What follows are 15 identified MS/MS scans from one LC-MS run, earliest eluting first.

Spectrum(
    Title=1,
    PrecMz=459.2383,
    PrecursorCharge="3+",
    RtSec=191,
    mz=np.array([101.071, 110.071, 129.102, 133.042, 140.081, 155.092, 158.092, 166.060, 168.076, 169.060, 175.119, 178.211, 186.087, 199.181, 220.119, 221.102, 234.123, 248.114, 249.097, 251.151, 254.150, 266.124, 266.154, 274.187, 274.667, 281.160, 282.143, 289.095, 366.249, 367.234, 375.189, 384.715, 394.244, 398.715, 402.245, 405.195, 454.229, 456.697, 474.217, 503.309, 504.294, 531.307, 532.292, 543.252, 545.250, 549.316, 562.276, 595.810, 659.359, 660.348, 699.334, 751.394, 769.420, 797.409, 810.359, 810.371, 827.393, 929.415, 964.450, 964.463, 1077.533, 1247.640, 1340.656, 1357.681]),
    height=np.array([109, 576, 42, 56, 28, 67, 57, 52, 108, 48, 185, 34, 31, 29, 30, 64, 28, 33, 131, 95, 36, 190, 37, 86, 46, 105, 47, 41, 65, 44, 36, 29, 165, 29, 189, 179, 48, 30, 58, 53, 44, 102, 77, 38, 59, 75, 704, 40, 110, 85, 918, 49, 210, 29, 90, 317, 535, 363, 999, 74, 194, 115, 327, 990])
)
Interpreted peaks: y1 (175.119), y2 (274.187), y3 (402.245), y4 (562.276), y5 (699.334), y6 (827.393), y7 (964.450), y8 (1077.533), y9++ (595.810), y10 (1247.640), b2 (186.087), b5 (549.316), y4-NH3 (545.250), y6-NH3 (810.371), y7-NH3++ (474.217), b2-H2O (168.076), b2-NH3 (169.060), b3-H2O (281.160), b3-NH3 (282.143), b4-H2O (394.244), b5-H2O (531.307), b5-NH3 (532.292), b5-H2O++ (266.154), b6-H2O (659.359), b6-NH3 (660.348), b7-NH3 (797.409), b7-H2O++ (398.715), b9-NH3++ (543.252), a1 (101.071), a2 (158.092), int IH (251.151), int HQ (266.124), int C[Carbamidomethyl]Q (289.095), Imm-H (110.071), Imm-C(cam) (133.042)
ID: QGLIHQHC[Carbamidomethyl]QVR (99%)
Chemical formula: C57H94N22O16S | Stretches of unproven order: none

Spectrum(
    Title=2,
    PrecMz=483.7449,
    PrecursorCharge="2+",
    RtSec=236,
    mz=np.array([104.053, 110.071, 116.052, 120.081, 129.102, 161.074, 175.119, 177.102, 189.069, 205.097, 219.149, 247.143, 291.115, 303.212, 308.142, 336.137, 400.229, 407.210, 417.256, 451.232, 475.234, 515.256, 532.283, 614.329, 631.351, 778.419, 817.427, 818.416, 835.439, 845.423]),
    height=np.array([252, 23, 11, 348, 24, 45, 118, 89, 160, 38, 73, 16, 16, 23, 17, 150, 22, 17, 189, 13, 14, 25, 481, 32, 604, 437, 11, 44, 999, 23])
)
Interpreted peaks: y1 (175.119), y2 (303.212), y3 (417.256), y4 (532.283), y5 (631.351), y6 (778.419), y7 (835.439), b2 (189.069), b3 (336.137), y3-NH3 (400.229), y4-NH3 (515.256), y5-NH3 (614.329), y7-H2O (817.427), y7-NH3 (818.416), a2 (161.074), a3 (308.142), precursor-NH3++ (475.234), int GF-CO (177.102), int GF (205.097), int FV-CO (219.149), int FV (247.143), Imm-M (104.053), Imm-F (120.081)
ID: MGFVDNKR (99%)
Chemical formula: C41H67N13O12S | Stretches of unproven order: none

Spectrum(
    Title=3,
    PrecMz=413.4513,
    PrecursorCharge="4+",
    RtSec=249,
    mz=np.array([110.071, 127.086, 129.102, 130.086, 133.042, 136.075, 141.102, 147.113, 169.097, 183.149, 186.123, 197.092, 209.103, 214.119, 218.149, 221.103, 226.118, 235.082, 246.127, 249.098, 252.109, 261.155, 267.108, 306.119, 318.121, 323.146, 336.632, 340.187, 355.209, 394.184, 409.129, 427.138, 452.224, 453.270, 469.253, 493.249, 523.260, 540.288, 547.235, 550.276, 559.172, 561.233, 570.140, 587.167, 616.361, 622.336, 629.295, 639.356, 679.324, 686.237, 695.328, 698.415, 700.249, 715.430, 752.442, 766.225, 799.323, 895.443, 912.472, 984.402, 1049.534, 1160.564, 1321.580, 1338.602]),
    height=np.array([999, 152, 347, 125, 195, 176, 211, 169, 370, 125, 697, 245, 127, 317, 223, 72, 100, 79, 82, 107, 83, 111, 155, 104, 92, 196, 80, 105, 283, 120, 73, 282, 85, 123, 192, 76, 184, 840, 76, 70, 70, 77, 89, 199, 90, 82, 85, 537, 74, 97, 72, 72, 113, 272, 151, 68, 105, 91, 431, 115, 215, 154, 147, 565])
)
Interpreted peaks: y1 (147.113), y2 (218.149), y3 (355.209), y4 (469.253), y5 (540.288), y6 (639.356), y7 (752.442), y8 (912.472), y9 (1049.534), y11 (1338.602), b2 (214.119), y1-H2O (129.102), y1-NH3 (130.086), y4-NH3 (452.224), y5-NH3 (523.260), y6-NH3 (622.336), y8-NH3 (895.443), y10-H2O (1160.564), y11-NH3 (1321.580), b2-NH3 (197.092), a2 (186.123), int HA (209.103), int EH-H2O (249.098), int NH (252.109), int EH (267.108), int ANH (323.146), int ANHA (394.184), int C[Carbamidomethyl]EH-H2O (409.129), int C[Carbamidomethyl]EH (427.138), int C[Carbamidomethyl]EHC[Carbamidomethyl] (587.167), Imm-H (110.071), Imm-C(cam) (133.042)
ID: VNVC[Carbamidomethyl]EHC[Carbamidomethyl]LVANHAK (99%)
Chemical formula: C68H111N23O21S2 | Stretches of unproven order: V1-N2, C4-E5

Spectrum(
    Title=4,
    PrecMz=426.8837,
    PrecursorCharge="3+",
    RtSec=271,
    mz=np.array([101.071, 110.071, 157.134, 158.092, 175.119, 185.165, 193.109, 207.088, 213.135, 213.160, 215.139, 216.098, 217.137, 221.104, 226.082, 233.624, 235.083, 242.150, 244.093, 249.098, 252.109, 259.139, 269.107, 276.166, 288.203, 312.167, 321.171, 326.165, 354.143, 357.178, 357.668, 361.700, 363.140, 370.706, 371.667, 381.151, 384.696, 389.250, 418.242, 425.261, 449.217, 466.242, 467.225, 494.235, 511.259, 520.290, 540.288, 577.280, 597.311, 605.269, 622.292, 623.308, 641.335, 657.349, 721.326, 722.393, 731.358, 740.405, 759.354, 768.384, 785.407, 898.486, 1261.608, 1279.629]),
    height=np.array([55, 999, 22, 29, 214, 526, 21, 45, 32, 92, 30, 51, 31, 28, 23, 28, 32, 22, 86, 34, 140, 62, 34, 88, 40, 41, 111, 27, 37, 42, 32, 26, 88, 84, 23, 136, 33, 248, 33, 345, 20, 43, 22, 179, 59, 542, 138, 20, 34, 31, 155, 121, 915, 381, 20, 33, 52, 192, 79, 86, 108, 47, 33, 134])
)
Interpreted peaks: y1 (175.119), y2 (276.166), y3 (389.250), y4 (520.290), y5 (657.349), y6 (785.407), y7 (898.486), b2 (252.109), b3 (381.151), b4 (494.235), b5 (622.292), b6 (759.354), y1-NH3 (158.092), y2-NH3 (259.139), y6-NH3 (768.384), y6-NH3++ (384.696), b2-NH3 (235.083), b3-H2O (363.140), b5-NH3 (605.269), b6-NH3++ (371.667), a4 (466.242), a6 (731.358), int IT (215.139), int NE-CO (216.098), int NE-H2O (226.082), int IQ (242.150), int NE (244.093), int HM (269.107), int NEI (357.178), Imm-Q (101.071), Imm-H (110.071)
ID: HNEIQHMITR (99%)
Chemical formula: C53H87N19O16S | Stretches of unproven order: H1-N2

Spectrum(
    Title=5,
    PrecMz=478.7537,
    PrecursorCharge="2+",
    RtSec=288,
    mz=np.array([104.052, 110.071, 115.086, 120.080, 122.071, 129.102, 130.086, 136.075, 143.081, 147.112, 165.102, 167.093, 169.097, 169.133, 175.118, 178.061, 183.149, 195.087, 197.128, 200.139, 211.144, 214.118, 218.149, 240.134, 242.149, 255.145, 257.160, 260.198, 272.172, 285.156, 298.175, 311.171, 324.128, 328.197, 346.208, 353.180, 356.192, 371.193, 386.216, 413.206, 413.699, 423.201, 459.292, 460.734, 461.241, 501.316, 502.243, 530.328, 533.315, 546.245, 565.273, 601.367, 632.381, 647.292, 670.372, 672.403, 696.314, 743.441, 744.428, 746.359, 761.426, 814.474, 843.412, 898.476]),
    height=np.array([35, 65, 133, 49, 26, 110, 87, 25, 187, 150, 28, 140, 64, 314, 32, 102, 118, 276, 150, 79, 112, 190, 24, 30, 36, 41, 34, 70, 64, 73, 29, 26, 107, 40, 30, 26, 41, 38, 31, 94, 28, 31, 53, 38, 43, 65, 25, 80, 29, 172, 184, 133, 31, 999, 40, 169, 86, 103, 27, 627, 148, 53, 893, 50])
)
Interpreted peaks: y1 (175.118), y2 (272.172), y3 (386.216), y4 (546.245), y5 (647.292), y6 (746.359), y7 (843.412), b2 (211.144), y2-NH3 (255.145), y7-H2O++ (413.206), y7-NH3++ (413.699), a2 (183.149), int PV-CO (169.133), int PV (197.128), int PVT (298.175)
ID: LPVTC[Carbamidomethyl]NPR (99%)
Chemical formula: C40H69N13O12S | Stretches of unproven order: none

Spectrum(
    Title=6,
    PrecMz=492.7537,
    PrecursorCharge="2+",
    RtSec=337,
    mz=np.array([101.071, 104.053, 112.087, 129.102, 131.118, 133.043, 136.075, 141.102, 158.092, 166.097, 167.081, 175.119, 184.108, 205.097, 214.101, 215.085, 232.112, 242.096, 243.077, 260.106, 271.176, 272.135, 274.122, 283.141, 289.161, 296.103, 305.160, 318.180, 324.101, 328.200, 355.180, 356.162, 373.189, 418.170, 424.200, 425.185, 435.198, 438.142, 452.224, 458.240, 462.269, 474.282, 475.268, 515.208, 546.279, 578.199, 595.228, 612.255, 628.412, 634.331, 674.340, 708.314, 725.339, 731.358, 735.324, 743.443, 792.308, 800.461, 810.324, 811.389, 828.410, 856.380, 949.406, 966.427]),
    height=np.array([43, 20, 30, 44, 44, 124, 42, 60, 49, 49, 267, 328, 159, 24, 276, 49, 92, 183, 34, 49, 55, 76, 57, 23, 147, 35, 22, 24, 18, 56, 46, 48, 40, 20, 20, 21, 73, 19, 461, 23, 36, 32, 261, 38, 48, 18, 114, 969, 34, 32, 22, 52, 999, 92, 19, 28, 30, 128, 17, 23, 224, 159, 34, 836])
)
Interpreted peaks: y1 (175.119), y4 (546.279), y5 (674.340), y6 (731.358), y7 (828.410), y1-NH3 (158.092), y7-NH3 (811.389), a2 (129.102), Imm-Q (101.071), Imm-R-NH3 (112.087)
ID: GVPGQWQGR (90%)
Chemical formula: C43H65N15O12 | Stretches of unproven order: G1-V2, W6-G8
Further peaks fit a co-eluting peptide: QMLC[Carbamidomethyl]YNR/2 at m/z 492.72, with b2 (260.106), y2 (289.161), b3 (373.189), y3 (452.224), y4 (612.255), y5 (725.339), b6 (810.324), y6 (856.380)

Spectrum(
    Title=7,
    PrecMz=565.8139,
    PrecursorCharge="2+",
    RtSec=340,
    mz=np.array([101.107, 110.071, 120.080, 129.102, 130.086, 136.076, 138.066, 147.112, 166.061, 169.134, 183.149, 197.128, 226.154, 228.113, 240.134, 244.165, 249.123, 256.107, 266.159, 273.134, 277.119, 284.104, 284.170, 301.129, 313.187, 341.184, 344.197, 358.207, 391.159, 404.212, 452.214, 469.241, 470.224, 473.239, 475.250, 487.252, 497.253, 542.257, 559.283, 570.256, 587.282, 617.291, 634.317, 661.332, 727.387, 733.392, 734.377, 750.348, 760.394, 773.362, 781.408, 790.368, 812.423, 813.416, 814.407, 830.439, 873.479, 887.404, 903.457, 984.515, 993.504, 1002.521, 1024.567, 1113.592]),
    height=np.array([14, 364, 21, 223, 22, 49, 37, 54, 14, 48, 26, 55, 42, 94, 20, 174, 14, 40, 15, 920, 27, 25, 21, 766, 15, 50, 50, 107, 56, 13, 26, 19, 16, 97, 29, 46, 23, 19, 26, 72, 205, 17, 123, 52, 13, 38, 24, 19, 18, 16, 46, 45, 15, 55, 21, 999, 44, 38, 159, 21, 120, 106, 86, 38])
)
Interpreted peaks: y1 (147.112), y3 (404.212), y4 (475.250), y5 (661.332), y6 (790.368), y7 (903.457), y8 (1002.521), b8 (984.515), y1-H2O (129.102), y1-NH3 (130.086), a1 (101.107)
ID: KVLEWAQEK (90%)
Chemical formula: C52H83N13O15 | Stretches of unproven order: Q7-E8

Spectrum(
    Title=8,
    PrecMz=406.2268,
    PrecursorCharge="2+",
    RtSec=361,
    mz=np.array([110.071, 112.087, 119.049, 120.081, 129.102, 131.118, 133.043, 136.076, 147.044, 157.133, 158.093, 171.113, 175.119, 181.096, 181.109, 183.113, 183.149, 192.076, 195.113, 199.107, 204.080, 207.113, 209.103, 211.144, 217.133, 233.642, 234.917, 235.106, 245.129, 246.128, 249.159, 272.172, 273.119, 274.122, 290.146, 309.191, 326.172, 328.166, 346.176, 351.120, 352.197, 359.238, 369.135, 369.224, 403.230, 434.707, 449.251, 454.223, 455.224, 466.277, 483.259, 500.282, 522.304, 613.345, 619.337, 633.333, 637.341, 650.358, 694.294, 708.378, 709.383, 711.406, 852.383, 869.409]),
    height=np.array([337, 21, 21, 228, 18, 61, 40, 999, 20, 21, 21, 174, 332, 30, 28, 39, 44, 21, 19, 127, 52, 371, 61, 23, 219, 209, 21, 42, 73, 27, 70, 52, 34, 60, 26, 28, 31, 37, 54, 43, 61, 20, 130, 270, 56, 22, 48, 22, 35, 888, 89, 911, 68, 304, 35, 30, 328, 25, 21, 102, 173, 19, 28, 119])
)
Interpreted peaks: y1 (175.119), y2 (272.172), y3 (369.224), y4 (466.277), y4++ (233.642), y5 (613.345), b2 (199.107), b3 (346.176), y1-NH3 (158.093), y3-NH3 (352.197), y4-NH3 (449.251), b2-H2O (181.096), b3-H2O (328.166), a2 (171.113), Imm-R-NH3 (112.087), Imm-F (120.081)
ID: TPFPPPR (98%)
Chemical formula: C39H58N10O9 | Stretches of unproven order: T1-P2

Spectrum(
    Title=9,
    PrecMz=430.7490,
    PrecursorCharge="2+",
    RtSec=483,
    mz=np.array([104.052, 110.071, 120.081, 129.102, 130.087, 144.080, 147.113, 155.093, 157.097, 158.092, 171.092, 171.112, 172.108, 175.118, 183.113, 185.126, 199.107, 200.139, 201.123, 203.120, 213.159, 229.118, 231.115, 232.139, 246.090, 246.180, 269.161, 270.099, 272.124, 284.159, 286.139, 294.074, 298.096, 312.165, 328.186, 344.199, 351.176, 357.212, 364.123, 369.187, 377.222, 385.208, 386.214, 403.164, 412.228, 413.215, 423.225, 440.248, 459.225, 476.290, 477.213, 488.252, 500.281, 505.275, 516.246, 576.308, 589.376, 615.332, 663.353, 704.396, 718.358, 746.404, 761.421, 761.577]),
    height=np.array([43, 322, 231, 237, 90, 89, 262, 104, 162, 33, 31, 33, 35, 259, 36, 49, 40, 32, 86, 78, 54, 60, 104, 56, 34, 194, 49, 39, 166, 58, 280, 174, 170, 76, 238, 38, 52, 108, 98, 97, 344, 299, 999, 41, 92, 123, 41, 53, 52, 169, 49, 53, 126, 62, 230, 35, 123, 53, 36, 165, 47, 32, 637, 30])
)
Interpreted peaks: y1 (147.113), y2 (246.180), y3 (377.222), y4 (476.290), y5 (589.376), y6 (704.396), y7 (761.421), b2 (157.097), b3 (272.124), b4 (385.208), y1-NH3 (130.087), a2 (129.102), a4 (357.212), int GDI (286.139), int DIV (328.186), int IVM (344.199), int DIVM (459.225), Imm-M (104.052)
ID: VGDIVMVK (99%)
Chemical formula: C38H69N9O11S | Stretches of unproven order: none

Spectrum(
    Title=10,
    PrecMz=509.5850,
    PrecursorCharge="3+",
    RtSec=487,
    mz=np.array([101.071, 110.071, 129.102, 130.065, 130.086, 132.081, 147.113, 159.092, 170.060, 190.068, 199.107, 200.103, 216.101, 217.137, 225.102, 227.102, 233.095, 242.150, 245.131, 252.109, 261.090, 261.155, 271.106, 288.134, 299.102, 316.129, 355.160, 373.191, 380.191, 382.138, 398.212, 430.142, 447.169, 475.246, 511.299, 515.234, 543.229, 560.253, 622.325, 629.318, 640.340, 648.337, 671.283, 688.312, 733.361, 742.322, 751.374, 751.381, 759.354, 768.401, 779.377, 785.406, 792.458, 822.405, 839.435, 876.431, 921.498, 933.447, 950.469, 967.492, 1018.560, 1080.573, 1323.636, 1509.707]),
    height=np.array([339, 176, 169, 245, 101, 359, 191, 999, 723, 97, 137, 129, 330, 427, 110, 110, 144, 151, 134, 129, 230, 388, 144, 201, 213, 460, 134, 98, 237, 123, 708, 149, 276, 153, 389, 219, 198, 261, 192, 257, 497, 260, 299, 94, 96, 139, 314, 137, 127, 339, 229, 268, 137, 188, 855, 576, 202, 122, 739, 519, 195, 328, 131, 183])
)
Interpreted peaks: y1 (147.113), y2 (261.155), y3 (398.212), y4 (511.299), y5 (640.340), y6 (768.401), y7 (839.435), y8 (967.492), y9 (1080.573), b2 (316.129), b3 (447.169), b4 (560.253), b5 (688.312), b6 (759.354), y1-H2O (129.102), y1-NH3 (130.086), y5-H2O (622.325), y6-NH3 (751.374), y7-NH3 (822.405), y8-NH3 (950.469), y8-H2O++ (475.246), y11-NH3 (1323.636), b5-NH3 (671.283), b6-NH3 (742.322), a2 (288.134), int QA (200.103), int MI-CO (217.137), int EM-CO (233.095), int IQ (242.150), int MI (245.131), int HN (252.109), int EM (261.090), int MIQ (373.191), int ELH (380.191), Imm-Q (101.071), Imm-H (110.071), Imm-W (159.092)
ID: WEMIQAQELHNK (99%)
Chemical formula: C67H103N19O20S | Stretches of unproven order: W1-E2

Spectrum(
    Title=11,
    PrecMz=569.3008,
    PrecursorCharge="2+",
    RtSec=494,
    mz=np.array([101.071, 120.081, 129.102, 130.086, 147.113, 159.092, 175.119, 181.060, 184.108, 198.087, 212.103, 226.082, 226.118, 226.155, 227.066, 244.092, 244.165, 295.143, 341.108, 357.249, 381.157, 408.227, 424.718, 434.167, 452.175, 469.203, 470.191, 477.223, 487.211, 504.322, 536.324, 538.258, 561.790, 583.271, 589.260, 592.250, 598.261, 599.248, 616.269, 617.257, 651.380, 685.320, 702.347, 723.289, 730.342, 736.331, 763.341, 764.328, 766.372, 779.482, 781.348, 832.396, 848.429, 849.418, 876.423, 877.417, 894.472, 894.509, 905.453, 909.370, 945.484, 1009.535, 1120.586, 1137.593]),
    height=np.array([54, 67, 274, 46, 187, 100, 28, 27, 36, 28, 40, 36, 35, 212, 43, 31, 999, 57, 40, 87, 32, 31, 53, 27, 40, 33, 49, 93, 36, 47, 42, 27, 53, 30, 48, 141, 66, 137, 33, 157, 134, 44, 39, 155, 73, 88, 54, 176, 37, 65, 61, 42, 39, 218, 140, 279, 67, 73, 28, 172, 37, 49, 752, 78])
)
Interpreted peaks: y1 (147.113), y2 (244.165), y3 (357.249), y4 (504.322), y5 (651.380), y6 (779.482), y7 (894.509), y8 (1009.535), b2 (244.092), b4 (487.211), b6 (781.348), y1-H2O (129.102), y1-NH3 (130.086), y2-H2O (226.155), b2-H2O (226.082), b2-NH3 (227.066), b3-H2O (341.108), b4-H2O (469.203), b4-NH3 (470.191), b5-H2O (616.269), b5-NH3 (617.257), b6-H2O (763.341), b6-NH3 (764.328), b7-H2O (876.423), b7-NH3 (877.417), a1 (101.071), precursor (1137.593), int FF (295.143), int FFL (408.227), int KFFL (536.324), Imm-F (120.081)
ID: QDDKFFLPK (99%)
Chemical formula: C54H80N12O15 | Stretches of unproven order: none

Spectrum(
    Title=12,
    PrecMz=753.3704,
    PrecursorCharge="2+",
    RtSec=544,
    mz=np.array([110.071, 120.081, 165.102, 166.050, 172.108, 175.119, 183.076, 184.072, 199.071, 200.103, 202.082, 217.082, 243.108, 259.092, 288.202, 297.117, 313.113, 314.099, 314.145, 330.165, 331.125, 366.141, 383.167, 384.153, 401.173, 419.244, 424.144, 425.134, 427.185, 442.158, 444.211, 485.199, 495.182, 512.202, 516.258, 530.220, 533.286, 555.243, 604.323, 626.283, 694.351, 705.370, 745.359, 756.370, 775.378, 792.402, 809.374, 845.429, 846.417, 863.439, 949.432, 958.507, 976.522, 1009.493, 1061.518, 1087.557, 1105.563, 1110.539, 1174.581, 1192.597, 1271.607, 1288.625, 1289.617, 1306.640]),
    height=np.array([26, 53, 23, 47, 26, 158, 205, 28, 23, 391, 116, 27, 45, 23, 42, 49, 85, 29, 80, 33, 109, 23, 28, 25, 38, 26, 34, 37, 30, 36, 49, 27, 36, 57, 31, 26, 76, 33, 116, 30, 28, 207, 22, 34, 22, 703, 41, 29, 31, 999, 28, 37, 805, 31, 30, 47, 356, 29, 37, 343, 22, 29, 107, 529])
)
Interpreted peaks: y1 (175.119), y2 (288.202), y3 (419.244), y4 (533.286), y5 (604.323), y6 (705.370), y7 (792.402), y8 (863.439), y9 (976.522), y10 (1105.563), y11 (1192.597), y12 (1306.640), b2 (200.103), b3 (314.145), b4 (401.173), b5 (530.220), y4-NH3 (516.258), y7-NH3 (775.378), y8-H2O (845.429), y8-NH3 (846.417), y9-H2O (958.507), y10-H2O (1087.557), y11-H2O (1174.581), y12-H2O (1288.625), y12-NH3 (1289.617), b2-NH3 (183.076), b3-NH3 (297.117), b4-H2O (383.167), b4-NH3 (384.153), b6-NH3 (626.283), a2 (172.108), int NS-H2O (184.072), int SE-H2O (199.071), int NS (202.082), int SE (217.082), int QN (243.108), int NSE-H2O (313.113), int SEL (330.165), int NSE (331.125), int NSEL (444.211)
ID: AQNSELASTANMLR (99%)
Chemical formula: C60H104N20O23S | Stretches of unproven order: A1-Q2

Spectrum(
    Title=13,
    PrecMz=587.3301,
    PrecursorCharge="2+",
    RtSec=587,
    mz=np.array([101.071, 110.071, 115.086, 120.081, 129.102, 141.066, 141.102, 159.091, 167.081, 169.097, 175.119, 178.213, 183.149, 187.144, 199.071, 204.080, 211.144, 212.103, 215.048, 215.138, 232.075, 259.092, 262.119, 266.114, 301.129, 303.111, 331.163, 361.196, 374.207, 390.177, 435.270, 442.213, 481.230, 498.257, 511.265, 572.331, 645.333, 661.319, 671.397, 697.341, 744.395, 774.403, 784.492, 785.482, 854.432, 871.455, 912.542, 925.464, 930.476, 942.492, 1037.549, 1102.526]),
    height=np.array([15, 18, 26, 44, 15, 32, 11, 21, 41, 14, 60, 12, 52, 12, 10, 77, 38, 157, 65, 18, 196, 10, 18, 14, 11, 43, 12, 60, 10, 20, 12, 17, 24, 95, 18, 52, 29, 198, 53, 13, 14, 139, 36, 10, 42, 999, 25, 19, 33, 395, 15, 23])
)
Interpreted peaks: y1 (175.119), y3 (435.270), y4 (572.331), y5 (671.397), y7 (912.542), b2 (262.119), b3 (390.177), b6-H2O++ (361.196), Imm-Q (101.071), Imm-H (110.071), Imm-F (120.081)
ID: FNQLVHFLR (90%)
Chemical formula: C56H84N16O12 | Stretches of unproven order: F1-N2, F7-L8

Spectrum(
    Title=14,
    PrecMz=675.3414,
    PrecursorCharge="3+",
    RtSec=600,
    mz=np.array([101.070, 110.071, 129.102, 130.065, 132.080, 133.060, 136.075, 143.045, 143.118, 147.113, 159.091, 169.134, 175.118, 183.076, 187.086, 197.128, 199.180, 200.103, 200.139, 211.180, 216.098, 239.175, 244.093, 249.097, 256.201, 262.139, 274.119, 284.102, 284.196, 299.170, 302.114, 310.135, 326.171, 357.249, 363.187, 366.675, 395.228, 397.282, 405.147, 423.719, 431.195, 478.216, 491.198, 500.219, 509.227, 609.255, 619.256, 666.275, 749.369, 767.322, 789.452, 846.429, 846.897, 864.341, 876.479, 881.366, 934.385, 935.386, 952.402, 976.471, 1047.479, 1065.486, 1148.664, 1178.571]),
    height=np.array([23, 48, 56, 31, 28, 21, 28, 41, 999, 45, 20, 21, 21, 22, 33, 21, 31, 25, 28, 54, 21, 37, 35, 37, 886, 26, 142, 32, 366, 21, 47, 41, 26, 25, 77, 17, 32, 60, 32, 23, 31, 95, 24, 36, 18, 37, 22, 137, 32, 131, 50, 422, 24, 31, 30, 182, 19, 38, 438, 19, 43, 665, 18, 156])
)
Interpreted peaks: y1 (147.113), y7 (789.452), y7++ (395.228), y8 (876.479), b4 (491.198), b5 (619.256), b5++ (310.135), b6++ (366.675), b7++ (431.195), y1-H2O (129.102), y2-H2O (200.139), b9-H2O++ (509.227), Imm-Q (101.070), Imm-H (110.071)
ID: THDHQLESSLSPVEVFAK (90%)
Chemical formula: C89H138N24O30 | Stretches of unproven order: T1-H4, S8-L10, P12-A17

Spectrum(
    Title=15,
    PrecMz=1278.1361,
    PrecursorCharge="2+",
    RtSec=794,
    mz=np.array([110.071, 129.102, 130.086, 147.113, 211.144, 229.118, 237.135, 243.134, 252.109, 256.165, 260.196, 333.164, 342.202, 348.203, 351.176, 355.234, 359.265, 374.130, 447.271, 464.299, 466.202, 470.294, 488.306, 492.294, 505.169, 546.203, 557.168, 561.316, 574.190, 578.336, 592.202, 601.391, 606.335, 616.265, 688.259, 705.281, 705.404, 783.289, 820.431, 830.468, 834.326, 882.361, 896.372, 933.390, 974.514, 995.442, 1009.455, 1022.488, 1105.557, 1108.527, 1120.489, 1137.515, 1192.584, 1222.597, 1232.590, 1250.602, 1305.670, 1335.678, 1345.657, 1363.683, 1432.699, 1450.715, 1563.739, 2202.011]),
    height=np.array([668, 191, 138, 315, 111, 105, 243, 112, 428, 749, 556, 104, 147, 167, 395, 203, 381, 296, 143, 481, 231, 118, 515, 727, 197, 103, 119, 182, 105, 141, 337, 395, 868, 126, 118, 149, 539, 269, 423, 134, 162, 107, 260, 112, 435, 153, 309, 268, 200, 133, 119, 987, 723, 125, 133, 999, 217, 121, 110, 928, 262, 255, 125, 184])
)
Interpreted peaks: y1 (147.113), y2 (260.196), y3 (359.265), y4 (488.306), y5 (601.391), y7 (830.468), y9 (974.514), y10 (1105.557), y11 (1192.584), y12 (1305.670), b3 (256.165), b4 (355.234), b5 (492.294), b6 (606.335), b7 (705.404), b8 (820.431), b10 (1022.488), b11 (1137.515), b12 (1250.602), b13 (1363.683), b14 (1450.715), y1-H2O (129.102), y1-NH3 (130.086), y4-H2O (470.294), b11-NH3 (1120.489), b12-H2O (1232.590), b14-H2O (1432.699), b15-H2O (1563.739), a5 (464.299), a6 (578.336), a12 (1222.597), int DL (229.118), int VH (237.135), int IE (243.134), int HN (252.109), int DLI (342.202), int VHN (351.176), int GSND (374.130), int HNVD (466.202), Imm-H (110.071)
ID: AAIVHNVDSDDLISMGSNDIEVLK (99%)
Chemical formula: C108H179N29O40S | Stretches of unproven order: A1-I3, S9-D10, G16-S17, N18-D19

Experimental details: Recorded for this sample: material: cells. The digest was prepared with trypsin. Data acquired on Orbitrap Fusion Lumos.